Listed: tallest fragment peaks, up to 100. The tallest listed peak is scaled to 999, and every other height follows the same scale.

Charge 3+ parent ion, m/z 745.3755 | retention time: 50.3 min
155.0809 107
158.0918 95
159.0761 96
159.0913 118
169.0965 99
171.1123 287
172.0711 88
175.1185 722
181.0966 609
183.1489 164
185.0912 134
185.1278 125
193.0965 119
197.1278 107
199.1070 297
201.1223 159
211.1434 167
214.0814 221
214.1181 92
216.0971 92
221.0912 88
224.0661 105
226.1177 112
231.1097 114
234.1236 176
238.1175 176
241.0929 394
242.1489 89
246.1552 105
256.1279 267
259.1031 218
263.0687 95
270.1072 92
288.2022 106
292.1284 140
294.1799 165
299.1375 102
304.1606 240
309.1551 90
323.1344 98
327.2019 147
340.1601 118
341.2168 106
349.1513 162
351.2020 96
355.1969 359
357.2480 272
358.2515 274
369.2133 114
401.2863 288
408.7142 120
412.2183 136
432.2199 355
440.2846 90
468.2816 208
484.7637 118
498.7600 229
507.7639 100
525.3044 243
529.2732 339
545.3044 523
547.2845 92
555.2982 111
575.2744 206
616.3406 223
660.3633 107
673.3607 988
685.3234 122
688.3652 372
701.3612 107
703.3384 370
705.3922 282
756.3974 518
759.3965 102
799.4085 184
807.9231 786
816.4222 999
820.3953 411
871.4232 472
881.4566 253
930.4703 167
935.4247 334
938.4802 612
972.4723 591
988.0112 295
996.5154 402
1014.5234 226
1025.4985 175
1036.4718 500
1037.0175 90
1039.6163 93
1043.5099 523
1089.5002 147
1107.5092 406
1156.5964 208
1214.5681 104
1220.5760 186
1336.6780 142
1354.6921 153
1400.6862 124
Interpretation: IPSAVGYQPTLATDM(ox)GALQER
Reliability: very strong
Also possible: none in contention
Chemical formula: C96H156N26O33S; Monoisotopic mass: 2233.1049 Da; Matched intensity: 51%; Bonds covered: 17 of 20; Species: Phaeodactylum tricornutum; Precursor neutral mass: 2233.105 Da; Stretches of unproven order: I1-P2, S3-A4, P9-T10
What each peak is:
158.0918  y1-NH3
175.1185  y1
183.1489  a2
211.1434  b2
238.1175  PSA-H2O internal
242.1489  GAL internal
256.1279  PSA internal
304.1606  y2
341.2168  a4
349.1513  GYQ internal
351.2020  b4-H2O
355.1969  PSAV internal
369.2133  b4
412.2183  PSAVG internal
432.2199  y3
440.2846  a5
468.2816  b5
525.3044  b6
545.3044  y4
616.3406  y5
673.3607  y6
688.3652  b7
756.3974  y7-CH4SO
816.4222  b8
820.3953  y7
871.4232  y8-CH4SO
935.4247  y8
972.4723  y9-CH4SO
996.5154  b10-H2O
1014.5234  b10
1036.4718  y9
1043.5099  y10-CH4SO
1089.5002  y10-H2O
1107.5092  y10
1156.5964  y11-CH4SO
1354.6921  y13-CH4SO
1400.6862  y13-H2O

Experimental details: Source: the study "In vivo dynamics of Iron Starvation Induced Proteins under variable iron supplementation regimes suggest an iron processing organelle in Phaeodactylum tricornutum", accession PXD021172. The sample derives from Phaeodactylum tricornutum. Recorded for this sample: material: cells. Peptides were produced with trypsin as the protease. MS used: Q Exactive Plus.